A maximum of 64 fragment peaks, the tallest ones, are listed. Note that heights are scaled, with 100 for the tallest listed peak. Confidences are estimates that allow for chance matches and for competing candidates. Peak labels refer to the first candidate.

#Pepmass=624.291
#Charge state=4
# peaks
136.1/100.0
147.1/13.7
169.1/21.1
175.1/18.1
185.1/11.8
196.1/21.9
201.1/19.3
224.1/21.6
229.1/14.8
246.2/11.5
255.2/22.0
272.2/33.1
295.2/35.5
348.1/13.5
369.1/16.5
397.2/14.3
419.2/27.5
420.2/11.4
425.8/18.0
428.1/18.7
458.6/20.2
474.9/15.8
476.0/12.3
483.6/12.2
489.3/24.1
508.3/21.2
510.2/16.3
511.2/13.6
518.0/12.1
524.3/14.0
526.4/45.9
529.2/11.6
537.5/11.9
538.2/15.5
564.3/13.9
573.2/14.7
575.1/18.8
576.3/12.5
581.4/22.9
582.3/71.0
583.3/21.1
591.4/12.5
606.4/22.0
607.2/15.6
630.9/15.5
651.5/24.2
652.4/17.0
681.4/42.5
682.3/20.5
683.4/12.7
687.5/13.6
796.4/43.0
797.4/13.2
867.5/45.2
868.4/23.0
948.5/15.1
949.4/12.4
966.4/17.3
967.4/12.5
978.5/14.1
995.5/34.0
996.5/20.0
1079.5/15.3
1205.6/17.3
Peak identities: 175.1 is y1+; 272.2 is y2+; 419.2 is y3+; 582.3 is y4+; 681.4 is y5+; 796.4 is y6+; 867.5 is y7+; 995.5 is y8+; 229.1 is b2+; 538.2 is b5+; 966.4 is b9+; 1079.5 is b10+; 255.2 is y2-NH3+; 564.3 is y4-H2O+; 978.5 is y8-NH3+; 630.9 is y11-H3PO4++; 1205.6 is b12-H3PO4+; 510.2 is a5+; 136.1 is immonium Y; 583.3 is y4+ isotope; 682.3 is y5+ isotope; 797.4 is y6+ isotope; 868.4 is y7+ isotope; 967.4 is b9+ isotope; 996.5 is y8+ isotope
Peptide: LDDGHLNNSLGS[Phospho]PVQADVYFPR
Confidence: confident
Modified residues: phosphorylation on S12
Elemental formula: C106H161N30O38P
Theoretical neutral mass: 2493.1326 Da
Matched intensity: 50%
Order not fixed by the main ion series: L1-D2, D3-H5, L6-S9, G11-V14

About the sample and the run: The origin of the sample is Mus musculus. MS/MS acquired on Orbitrap Fusion Lumos. Expect fragment mass errors of up to 0.5 m/z.